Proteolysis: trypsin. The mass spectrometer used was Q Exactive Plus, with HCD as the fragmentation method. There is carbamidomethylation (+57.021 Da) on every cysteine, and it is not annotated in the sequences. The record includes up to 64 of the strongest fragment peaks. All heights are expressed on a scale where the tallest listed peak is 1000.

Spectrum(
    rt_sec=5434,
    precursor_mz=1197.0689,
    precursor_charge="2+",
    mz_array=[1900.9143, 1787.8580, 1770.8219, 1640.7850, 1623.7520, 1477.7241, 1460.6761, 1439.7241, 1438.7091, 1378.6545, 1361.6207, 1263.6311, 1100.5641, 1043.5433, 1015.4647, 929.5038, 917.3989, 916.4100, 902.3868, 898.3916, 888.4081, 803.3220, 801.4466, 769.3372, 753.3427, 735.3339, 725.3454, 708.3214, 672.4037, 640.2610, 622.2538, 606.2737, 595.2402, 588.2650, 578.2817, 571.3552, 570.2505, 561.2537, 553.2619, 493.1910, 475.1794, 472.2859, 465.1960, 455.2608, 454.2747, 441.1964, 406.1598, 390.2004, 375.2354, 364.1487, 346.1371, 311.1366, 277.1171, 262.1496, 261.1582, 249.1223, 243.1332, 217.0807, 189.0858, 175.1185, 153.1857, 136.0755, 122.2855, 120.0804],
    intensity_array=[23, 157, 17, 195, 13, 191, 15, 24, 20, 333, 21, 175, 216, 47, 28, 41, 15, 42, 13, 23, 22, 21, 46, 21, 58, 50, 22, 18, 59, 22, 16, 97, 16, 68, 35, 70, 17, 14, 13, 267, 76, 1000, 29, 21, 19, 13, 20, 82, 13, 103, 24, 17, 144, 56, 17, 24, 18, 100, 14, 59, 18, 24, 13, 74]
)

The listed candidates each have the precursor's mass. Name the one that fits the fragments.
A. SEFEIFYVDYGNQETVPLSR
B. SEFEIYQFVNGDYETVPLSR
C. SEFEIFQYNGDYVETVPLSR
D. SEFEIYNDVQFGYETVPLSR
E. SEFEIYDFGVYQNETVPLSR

A, namely SEFEIFYVDYGNQETVPLSR. Matching the b and y ions to the spectrum gives 22 for A, 14 for B, 15 for C, 14 for D and 15 for E.

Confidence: 0.99
Assigned peaks:
imm(F)	120.08
imm(Y)	136.08
y1	175.12
a2	189.09
b2	217.08
internal-EI	243.13
internal-EF-CO	249.12
internal-IF	261.16
y2	262.15
internal-EF	277.12
internal-FY	311.14
b3-H2O	346.14
b3	364.15
y3	375.24
internal-FEI	390.20
internal-EFE	406.16
y4-H2O	454.27
y4-NH3	455.26
a4	465.20
y4	472.29
b4-H2O	475.18
b4	493.19
internal-EIFY	553.26
y5	571.36
a5	578.28
b5-H2O	588.27
b5	606.27
y6	672.40
a6	725.35
b6-H2O	735.33
b6	753.34
y7	801.45
a7	888.41
b7-H2O	898.39
b7	916.41
y8	929.50
b8	1015.46
y9	1043.54
y10	1100.56
y11	1263.63
y12-NH3	1361.62
y12	1378.65
y13	1477.72
y14-NH3	1623.75
y14	1640.79
y15-NH3	1770.82
y15	1787.86